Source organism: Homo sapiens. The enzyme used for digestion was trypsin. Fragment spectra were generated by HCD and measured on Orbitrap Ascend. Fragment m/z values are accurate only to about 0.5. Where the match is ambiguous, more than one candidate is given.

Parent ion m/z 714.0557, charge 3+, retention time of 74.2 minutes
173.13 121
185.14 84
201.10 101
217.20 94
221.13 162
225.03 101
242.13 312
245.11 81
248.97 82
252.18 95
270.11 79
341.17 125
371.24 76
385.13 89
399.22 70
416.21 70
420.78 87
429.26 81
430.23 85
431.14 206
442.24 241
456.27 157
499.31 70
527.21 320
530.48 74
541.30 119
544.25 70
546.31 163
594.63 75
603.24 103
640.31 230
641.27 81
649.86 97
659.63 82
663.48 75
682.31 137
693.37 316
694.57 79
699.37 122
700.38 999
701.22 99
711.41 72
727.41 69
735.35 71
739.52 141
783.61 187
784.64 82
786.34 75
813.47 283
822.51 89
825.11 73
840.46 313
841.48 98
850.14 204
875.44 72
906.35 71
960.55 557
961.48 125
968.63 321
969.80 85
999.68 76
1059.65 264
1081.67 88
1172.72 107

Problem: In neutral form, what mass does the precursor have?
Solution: Taking the proton mass 1.00728 off the m/z and then multiplying by 3 gives 2139.145 Da.

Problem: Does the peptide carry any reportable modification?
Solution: Yes. Modification(s): a heavy SILAC label on K19.

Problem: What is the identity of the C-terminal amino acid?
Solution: Lysine, written K.

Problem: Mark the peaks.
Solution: b2 (242.13), y2-H2O (252.18), y2 (270.11), b3 (341.17), y3 (385.13), b8++ (420.78), b4 (442.24), y4 (456.27), y9++ (530.48), b10++ (541.30), y5 (603.24), y6-H2O (682.31), b7 (693.37), b7 iso1 (694.57), y6 (700.38), y6 iso1 (701.22), y7 (813.47), b8-H2O (822.51), b8 (840.46), b8 iso1 (841.48), y15++ (850.14), y8 (960.55), y8 iso1 (961.48), b9 (968.63), b9 iso1 (969.80), y9 (1059.65), b10 (1081.67), y10 (1172.72)

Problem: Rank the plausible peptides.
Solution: IQVTPPGFQLVFLPFADDK(+8)
ID confidence: 0.99

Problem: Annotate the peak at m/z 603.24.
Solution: The peak at m/z 603.24 belongs to y5, i.e. the last 5 residues (FADDK), charge 1+.

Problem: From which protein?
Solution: X-ray repair cross-complementing protein 6 (XRCC6, P12956), residues 425 to 443.

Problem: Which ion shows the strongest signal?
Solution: The peak at m/z 700.38 belongs to y6, i.e. the last 6 residues (PFADDK), charge 1+.